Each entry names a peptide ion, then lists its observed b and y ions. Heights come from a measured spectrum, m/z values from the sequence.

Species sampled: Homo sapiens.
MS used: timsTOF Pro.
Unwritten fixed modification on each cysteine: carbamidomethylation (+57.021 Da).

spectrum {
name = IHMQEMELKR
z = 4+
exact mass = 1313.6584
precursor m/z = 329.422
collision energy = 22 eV
mass,rel_int,ion
251.150,100,b2
510.249,99,b4
545.341,78,y4
416.298,68,y3
676.381,67,y5
382.191,12,b3
}

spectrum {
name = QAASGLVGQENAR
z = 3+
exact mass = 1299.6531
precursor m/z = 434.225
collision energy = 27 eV
mass,rel_int,ion
528.278,100,b6
489.242,73,y4
360.199,70,y3
415.194,55,b5
674.322,50,y6
773.390,49,y7
812.426,37,b9
617.300,26,y5
}

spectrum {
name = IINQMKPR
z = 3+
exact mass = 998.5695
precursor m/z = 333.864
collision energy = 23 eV
mass,rel_int,ion
659.366,100,y5
531.307,55,y4
469.277,48,b4
400.267,47,y3
272.172,45,y2
443.750,38,y7^2+
413.236,29,b7^2+
773.409,5,y6
}

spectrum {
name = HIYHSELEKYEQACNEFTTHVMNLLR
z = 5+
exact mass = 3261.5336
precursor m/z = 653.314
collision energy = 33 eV
mass,rel_int,ion
440.719,100,b7^2+
715.341,90,b11^2+
882.498,89,y7
542.800,84,y9^2+
646.370,80,y5
505.241,78,b8^2+
983.545,78,y8
814.889,75,b13^2+
745.439,70,y6
441.753,66,y7^2+
737.877,62,y12^2+
384.177,62,b6^2+
767.347,60,b6
680.856,59,y11^2+
1084.593,59,y9
276.140,51,b4^2+
616.334,51,y10^2+
515.330,50,y4
853.411,50,y14^2+
638.305,49,b5
551.273,44,b4
917.440,41,y15^2+
880.431,31,b7
894.904,29,b14^2+
251.150,26,b2
1137.569,9,b9
}

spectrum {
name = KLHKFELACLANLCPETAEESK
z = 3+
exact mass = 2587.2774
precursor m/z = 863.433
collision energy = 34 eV
mass,rel_int,ion
846.882,100,y15^2+
890.410,89,y8
620.847,81,b10^2+
448.771,75,b7^2+
656.366,73,b11^2+
582.266,71,y10^2+
484.290,70,b8^2+
731.348,70,y13^2+
1050.441,70,y9
492.230,68,y4
379.245,67,b3
392.229,64,b6^2+
1105.527,61,y19^2+
563.267,59,y5
769.929,56,b13^2+
507.340,55,b4
525.724,55,y9^2+
664.315,50,y6
713.387,49,b12^2+
564.305,47,b9^2+
1178.077,46,b20^2+
445.709,44,y8^2+
849.945,43,b14^2+
896.535,36,b7
967.572,35,b8
1311.724,33,b11
793.357,31,y7
1163.525,31,y10
1277.568,28,y11
1049.035,27,b18^2+
783.451,14,b6
}

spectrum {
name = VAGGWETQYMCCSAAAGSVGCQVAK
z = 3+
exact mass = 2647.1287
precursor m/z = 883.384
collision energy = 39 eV
mass,rel_int,ion
471.235,100,b5
992.447,56,b9
829.384,50,b8
662.329,50,y6
453.229,47,y9^2+
976.488,28,y10
761.397,25,y7
905.451,24,y9
1123.488,24,b10
848.429,20,y8
1047.525,19,y11
600.278,14,b6
683.316,12,y14^2+
701.325,12,b7
1205.594,11,y13
605.308,5,y5
}

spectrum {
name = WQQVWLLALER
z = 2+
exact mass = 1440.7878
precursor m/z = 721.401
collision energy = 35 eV
mass,rel_int,ion
900.530,100,y7
304.162,99,y2
714.451,94,y6
315.145,92,b2
1127.657,81,y9
443.204,78,b3
417.246,54,y3
841.436,53,b6
601.367,49,y5
542.272,43,b4
488.283,40,y4
999.599,37,y8
954.520,29,b7
728.352,19,b5
1255.716,13,y10
}

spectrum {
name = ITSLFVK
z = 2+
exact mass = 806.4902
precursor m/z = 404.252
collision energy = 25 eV
mass,rel_int,ion
694.413,100,y6
593.366,92,y5
302.171,72,b3
393.250,49,y3
215.139,48,b2
}

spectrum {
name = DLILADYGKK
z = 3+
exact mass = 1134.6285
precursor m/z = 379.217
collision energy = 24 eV
mass,rel_int,ion
495.269,100,b9^2+
610.320,78,y5
681.357,77,y6
495.293,33,y4
794.441,31,y7
}

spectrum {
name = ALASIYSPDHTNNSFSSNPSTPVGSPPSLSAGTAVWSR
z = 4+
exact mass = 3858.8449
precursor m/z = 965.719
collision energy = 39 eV
mass,rel_int,ion
664.852,100,y13^2+
616.325,49,y12^2+
834.939,48,y17^2+
547.299,40,y4
448.230,39,y3
1096.498,35,b21^2+
934.474,31,y9
618.336,30,y5
953.932,30,b18^2+
424.225,30,y8^2+
1134.590,29,y11
885.463,28,y18^2+
1231.643,25,y12
1266.585,25,b25^2+
1328.696,25,y13
343.198,25,b4
847.442,24,y8
1238.609,22,y25^2+
809.878,20,b15^2+
977.505,19,y20^2+
619.345,18,b6
776.405,18,y7
456.282,17,b5
719.383,16,y6
706.377,15,b7
1047.558,8,y10
708.367,4,y14^2+
}

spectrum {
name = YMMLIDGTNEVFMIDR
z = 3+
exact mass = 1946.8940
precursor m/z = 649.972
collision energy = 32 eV
mass,rel_int,ion
295.111,100,b2
426.152,95,b3
1039.459,86,b9
681.339,84,y5
403.230,81,y3
909.450,69,y7
534.270,62,y4
539.236,58,b4
780.407,54,y6
925.416,40,b8
}